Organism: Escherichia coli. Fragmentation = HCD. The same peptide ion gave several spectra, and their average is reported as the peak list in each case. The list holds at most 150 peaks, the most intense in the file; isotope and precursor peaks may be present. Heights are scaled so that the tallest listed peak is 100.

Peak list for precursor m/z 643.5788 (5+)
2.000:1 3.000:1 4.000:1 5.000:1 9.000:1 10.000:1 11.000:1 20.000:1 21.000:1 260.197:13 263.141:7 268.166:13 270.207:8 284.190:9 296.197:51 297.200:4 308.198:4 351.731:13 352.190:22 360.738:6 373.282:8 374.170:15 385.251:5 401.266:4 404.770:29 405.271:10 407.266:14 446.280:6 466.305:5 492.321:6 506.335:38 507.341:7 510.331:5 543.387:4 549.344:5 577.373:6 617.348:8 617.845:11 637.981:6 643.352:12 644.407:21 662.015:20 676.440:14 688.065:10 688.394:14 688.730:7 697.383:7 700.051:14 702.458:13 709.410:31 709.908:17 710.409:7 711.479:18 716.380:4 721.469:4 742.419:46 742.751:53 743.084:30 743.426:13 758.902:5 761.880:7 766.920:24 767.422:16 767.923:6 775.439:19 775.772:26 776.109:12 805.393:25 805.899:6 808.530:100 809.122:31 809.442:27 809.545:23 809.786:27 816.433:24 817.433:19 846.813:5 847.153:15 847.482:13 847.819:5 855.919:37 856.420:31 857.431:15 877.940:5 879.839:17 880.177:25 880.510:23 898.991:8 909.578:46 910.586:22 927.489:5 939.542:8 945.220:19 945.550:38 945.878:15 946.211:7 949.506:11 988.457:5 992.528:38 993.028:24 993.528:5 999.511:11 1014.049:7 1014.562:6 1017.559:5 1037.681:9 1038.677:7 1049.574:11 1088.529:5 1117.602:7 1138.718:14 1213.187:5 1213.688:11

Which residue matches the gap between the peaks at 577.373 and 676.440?
A gap of 99.067 fits valine (V), residue mass 99.068.

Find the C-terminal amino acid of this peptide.
K, that is, lysine.

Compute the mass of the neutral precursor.
Computed: 3212.858 Da. Method: (m/z − 1.00728) × 5.

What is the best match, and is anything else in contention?
GLPIPVVITVYADRSFTFVTKTPPAAVLLK (0.99)

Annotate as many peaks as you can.
y8 (808.530) | y20^3 isotope (742.751) | internal-PVV (296.197) | y9 (909.578) | y20^3 (742.419) | y26^3 isotope (945.550) | internal-PIPVV (506.335) | y22^3 (809.122) | y20^3 2nd isotope (743.084) | y8^2 (404.770) | y21^3 isotope (775.772) | y24^3 isotope (880.177) | y8 isotope (809.545) | y24^3 2nd isotope (880.510) | y9 isotope (910.586) | y21^3 (775.439) | y26^3 (945.220) | y7 (711.479) | y24^3 (879.839) | y26^3 2nd isotope (945.878) | y11 (1138.718) | b7 (676.440) | internal-PIPV (407.266) | y19^3 isotope (688.394) | b3 (268.166) | y2 (260.197) | y20^3 3rd isotope (743.426) | y21^3 2nd isotope (776.109) | y22^2 isotope (1213.688) | y8^2 isotope (405.271) | y19^3 (688.065) | y10 (1037.681) | y3 (373.282) | y26^3 3rd isotope (946.211) | y19^3 2nd isotope (688.730) | internal-PIPVV isotope (507.341) | y10 isotope (1038.677) | b6 (577.373) | internal-PPAAVL (549.344) | y22^2 (1213.187) | y10-H2O^2 (510.331) | y23^3 (846.813) | y5 (543.387) | internal-PVV isotope (297.200) | internal-PIP (308.198)

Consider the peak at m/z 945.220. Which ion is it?
The signal at m/z 945.220 corresponds to y26^3, namely the last 26 residues (PVVITVYADRSFTFVTKTPPAAVLLK), charge 3+.